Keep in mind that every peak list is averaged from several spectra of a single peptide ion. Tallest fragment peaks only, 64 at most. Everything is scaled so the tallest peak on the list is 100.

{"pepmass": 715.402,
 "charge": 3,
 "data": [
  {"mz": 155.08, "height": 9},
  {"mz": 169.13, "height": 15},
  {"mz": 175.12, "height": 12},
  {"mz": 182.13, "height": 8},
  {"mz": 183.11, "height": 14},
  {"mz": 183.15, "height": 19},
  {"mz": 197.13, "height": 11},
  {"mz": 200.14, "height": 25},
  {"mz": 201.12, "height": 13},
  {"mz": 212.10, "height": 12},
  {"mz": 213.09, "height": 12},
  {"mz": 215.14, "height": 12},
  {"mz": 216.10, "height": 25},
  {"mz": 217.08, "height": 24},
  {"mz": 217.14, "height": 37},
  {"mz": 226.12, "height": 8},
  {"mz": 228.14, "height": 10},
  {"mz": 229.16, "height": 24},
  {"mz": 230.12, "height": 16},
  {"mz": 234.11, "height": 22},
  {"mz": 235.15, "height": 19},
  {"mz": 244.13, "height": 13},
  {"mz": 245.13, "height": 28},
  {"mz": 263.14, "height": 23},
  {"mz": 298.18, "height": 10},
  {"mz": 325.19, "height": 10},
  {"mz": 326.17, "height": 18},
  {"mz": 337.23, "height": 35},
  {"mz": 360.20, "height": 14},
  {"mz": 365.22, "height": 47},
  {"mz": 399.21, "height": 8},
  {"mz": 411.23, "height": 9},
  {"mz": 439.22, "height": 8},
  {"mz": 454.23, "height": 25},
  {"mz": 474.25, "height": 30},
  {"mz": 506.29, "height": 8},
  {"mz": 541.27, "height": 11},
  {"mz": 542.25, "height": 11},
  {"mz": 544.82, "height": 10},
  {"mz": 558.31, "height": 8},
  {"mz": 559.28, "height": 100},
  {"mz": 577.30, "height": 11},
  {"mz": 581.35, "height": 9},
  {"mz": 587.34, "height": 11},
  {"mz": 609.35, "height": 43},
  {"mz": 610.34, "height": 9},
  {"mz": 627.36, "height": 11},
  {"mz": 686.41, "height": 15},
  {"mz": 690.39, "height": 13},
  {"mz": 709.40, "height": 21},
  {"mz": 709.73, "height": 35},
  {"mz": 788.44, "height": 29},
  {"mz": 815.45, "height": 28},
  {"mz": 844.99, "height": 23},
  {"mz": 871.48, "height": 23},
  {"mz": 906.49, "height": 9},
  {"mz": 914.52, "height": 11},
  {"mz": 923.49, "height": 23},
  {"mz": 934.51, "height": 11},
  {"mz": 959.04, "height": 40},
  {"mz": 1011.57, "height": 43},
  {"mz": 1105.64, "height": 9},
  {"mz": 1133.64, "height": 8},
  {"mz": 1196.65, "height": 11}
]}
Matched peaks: 1011.57 = y9, 959.04 = y17^2, 709.73 = p-NH3^3, 474.25 = y4, 815.45 = y7, 200.14 = a2, 709.40 = p-H2O^3, 326.17 = int(PVE), 686.41 = y6, 175.12 = y1, 914.52 = y8, 587.34 = y5, 228.14 = b2, 1105.64 = a10, 1133.64 = b10, 506.29 = y9^2
Proposed peptides: {"QVDILGKFPLPVEVIPMAR, carrying a sodium ion in place of a proton (+21.982 Da) at an undetermined site": "almost certain"}

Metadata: Sample from Escherichia coli. Fragmentation | HCD.